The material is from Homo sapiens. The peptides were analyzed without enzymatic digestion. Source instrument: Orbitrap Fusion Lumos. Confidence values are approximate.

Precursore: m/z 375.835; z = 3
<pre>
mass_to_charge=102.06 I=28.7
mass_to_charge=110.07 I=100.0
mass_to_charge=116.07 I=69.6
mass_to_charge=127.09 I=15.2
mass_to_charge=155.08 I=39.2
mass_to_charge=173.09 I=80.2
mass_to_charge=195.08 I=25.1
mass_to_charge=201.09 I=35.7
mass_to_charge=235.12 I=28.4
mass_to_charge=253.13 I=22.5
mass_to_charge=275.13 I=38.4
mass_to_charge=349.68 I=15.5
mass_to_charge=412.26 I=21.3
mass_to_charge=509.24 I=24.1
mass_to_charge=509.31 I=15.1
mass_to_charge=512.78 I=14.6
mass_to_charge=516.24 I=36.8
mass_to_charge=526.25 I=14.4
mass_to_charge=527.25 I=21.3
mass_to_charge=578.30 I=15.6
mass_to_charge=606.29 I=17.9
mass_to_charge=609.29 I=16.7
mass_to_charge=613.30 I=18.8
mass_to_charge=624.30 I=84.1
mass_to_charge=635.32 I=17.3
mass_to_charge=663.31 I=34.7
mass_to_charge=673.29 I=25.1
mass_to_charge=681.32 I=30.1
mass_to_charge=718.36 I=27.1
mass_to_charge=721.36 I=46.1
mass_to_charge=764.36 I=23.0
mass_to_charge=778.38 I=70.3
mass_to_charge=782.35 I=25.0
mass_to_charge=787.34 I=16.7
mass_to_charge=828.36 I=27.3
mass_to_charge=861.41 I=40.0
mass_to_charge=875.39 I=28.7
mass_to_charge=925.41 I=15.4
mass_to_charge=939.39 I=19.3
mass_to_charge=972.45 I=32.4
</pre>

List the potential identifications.
AEM[Oxidation]GPPHHHP
Assignment confidence: near certain, 99%

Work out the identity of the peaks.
{"116.07": "y1", "253.13": "y2", "527.25": "y4", "624.30": "y5", "721.36": "y6", "778.38": "y7", "925.41": "y8", "201.09": "b2", "235.12": "y2-18", "509.24": "y4-18", "861.41": "y8-64", "173.09": "a2", "127.09": "int GP-28", "155.08": "int GP", "275.13": "int HH", "606.29": "int PPHHH", "102.06": "immonium E", "110.07": "immonium H"}

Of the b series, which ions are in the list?
b2.

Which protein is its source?
Calcium homeostasis endoplasmic reticulum protein (CHERP, Q8IWX8), residues 580 to 589.

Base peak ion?
At m/z 110.07 the ion is immonium H, which denotes the immonium ion of histidine.

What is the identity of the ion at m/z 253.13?
m/z 253.13 is y2: the last 2 residues (HP), charge 1+.